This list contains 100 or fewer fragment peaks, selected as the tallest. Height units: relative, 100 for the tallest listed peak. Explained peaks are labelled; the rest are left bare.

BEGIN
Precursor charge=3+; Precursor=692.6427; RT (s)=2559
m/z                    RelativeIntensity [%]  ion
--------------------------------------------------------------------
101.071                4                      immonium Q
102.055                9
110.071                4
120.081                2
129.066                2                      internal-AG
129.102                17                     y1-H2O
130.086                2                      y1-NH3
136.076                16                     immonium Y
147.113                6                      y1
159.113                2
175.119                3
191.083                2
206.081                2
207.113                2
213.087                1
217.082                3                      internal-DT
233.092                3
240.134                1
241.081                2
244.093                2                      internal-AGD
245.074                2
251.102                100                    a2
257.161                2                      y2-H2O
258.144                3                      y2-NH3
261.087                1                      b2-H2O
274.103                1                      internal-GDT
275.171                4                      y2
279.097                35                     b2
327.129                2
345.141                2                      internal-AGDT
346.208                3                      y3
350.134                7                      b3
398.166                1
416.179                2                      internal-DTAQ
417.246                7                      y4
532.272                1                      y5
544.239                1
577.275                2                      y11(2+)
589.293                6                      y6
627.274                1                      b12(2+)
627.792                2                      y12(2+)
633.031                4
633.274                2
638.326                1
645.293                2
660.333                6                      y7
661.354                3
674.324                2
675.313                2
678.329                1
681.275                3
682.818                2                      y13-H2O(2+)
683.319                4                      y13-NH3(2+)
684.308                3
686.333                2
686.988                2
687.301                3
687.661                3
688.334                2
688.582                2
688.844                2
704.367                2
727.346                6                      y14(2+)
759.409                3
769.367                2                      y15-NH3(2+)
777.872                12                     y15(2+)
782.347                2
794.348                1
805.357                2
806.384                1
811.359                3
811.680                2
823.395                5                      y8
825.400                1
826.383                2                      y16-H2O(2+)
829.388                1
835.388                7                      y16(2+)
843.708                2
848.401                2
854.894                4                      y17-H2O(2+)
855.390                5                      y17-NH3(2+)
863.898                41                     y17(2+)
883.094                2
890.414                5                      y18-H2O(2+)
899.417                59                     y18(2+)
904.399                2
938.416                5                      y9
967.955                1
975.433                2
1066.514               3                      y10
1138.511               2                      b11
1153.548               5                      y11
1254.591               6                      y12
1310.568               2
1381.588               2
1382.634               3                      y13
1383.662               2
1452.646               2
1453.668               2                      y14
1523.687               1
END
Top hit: DYAGDTAQTSKDYAGDAAQK
Chance of being right: 99%
Monoisotopic mass: 2074.9080 Da
Order taken from the database: D1-Y2

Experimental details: Sample conditions: material: tempeh; extract: SDS lysate, S-Trap tryptic peptides. The sample was digested using trypsin. Data were collected with HCD fragmentation on Orbitrap Exploris 480.